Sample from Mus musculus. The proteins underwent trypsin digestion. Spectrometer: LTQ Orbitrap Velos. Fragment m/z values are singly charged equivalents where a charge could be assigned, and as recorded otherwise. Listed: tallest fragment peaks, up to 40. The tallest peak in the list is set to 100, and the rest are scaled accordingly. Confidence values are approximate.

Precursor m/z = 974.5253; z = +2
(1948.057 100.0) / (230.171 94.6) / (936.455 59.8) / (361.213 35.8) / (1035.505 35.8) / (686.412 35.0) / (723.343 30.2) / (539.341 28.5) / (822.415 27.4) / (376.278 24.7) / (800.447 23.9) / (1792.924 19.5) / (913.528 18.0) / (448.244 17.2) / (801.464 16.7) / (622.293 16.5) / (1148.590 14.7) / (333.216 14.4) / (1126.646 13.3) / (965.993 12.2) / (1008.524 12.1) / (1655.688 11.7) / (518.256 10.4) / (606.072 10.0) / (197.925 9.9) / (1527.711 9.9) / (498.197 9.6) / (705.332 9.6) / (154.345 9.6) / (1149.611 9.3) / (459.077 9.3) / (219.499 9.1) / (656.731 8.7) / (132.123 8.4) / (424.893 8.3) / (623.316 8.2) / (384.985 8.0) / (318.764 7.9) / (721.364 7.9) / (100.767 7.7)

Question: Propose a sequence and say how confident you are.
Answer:
1. [TMT6plex]-MSC[Propionamide]TVNVLNFYK[TMT6plex] (0.99)

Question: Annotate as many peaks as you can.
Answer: intact tag (230.171), a1 (333.216), b1 (361.213), y1 (376.278), b2 (448.244), y2 (539.341), b3 (622.293), y3 (686.412), b4-H2O (705.332), b4 (723.343), y4 (800.447), b5 (822.415), y5 (913.528), b6 (936.455), b7 (1035.505), y7 (1126.646), b8 (1148.590), precursor (1948.057)

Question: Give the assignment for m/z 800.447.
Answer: The m/z 800.447 peak is y4, meaning the last 4 residues (NFYK), charge 1+.

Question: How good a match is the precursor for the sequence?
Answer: With a calculated m/z of 974.5255, the error comes to -0.2 ppm.

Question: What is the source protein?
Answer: Dedicator of cytokinesis protein 1 (Dock1, Q8BUR4), residues 1197 to 1208 (shared; other genes: 1).

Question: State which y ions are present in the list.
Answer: y1, y2, y3, y4, y5 and y7.